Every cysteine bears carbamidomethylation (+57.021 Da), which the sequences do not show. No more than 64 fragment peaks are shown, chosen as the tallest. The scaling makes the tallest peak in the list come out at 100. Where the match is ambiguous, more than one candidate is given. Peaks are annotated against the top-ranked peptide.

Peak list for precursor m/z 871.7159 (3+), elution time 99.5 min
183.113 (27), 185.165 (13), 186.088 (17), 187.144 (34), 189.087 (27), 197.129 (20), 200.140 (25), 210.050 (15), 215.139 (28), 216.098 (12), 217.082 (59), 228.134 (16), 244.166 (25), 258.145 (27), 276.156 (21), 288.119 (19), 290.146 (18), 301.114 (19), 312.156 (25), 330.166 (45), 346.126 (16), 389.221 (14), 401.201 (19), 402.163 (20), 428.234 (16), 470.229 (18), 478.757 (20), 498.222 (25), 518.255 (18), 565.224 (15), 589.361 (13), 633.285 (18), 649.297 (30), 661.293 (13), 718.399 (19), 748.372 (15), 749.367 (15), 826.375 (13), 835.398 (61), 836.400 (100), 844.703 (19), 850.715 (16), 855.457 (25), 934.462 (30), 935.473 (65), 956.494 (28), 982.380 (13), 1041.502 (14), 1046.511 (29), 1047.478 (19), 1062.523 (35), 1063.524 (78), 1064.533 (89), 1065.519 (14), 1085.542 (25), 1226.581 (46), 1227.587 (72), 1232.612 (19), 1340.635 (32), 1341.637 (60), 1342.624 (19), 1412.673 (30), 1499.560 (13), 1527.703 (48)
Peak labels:
y2: 276.156
y5: 589.361
y6: 718.399
y7: 855.457
y7(2+): 428.234
y8: 956.494
y8(2+): 478.757
y9: 1085.542
y10: 1232.612
b2: 217.082
b3: 346.126
y2-18: 258.145
b9-64: 982.380
a2: 189.087
Peptide call: TDEEDTHAM(+15.99)STFFETHESLLEK [fairly high]
Mods: oxidation on M9; Molecular formula: C111H165N27O44S; Calculated mass: 2612.1224 Da; Share of listed intensity explained: 18%; Bond coverage: 9 of 21; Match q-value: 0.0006; Protein: Probable Hsp90 co-chaperone cdc37 (cdc-37, O02108); Taxon: Caenorhabditis elegans; Precursor neutral mass: 2612.126 Da
Further peaks fit a co-eluting peptide: ITDANYQVSVMEVDR (2+, m/z 870.42): b2 215.139, y2 290.146, b3 330.166, b4 401.201, y4 518.255, y5 649.297, y6 748.372, y7 835.398, y8 934.462, y9 1062.523

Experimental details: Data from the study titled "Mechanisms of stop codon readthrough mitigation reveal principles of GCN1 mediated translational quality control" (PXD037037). Species listed for the study: Caenorhabditis elegans and Homo sapiens. The peptides result from digestion with trypsin. Fragmentation by HCD; spectra measured on Q Exactive HF.